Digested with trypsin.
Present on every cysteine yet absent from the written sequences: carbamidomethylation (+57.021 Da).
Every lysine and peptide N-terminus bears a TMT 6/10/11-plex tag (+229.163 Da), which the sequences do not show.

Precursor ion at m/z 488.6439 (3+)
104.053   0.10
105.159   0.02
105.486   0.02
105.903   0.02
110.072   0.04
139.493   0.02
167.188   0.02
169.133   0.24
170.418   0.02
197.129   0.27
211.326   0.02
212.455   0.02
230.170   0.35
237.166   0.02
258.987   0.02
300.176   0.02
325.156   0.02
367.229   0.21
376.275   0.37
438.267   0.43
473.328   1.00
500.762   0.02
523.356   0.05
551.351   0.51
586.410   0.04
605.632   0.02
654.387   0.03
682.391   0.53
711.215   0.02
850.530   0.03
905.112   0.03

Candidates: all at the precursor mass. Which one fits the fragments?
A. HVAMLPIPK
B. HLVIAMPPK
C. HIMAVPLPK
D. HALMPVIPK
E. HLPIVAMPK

HALMPVIPK (D).

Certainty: near certain
Peak identities: 104.053 -> immonium M, 110.072 -> immonium H, 169.133 -> int PV-CO, 197.129 -> int PV, 230.170 -> intact tag, 237.166 -> y2^2, 367.229 -> b1, 376.275 -> y1, 438.267 -> b2, 473.328 -> y2, 523.356 -> a3, 551.351 -> b3, 586.410 -> y3, 682.391 -> b4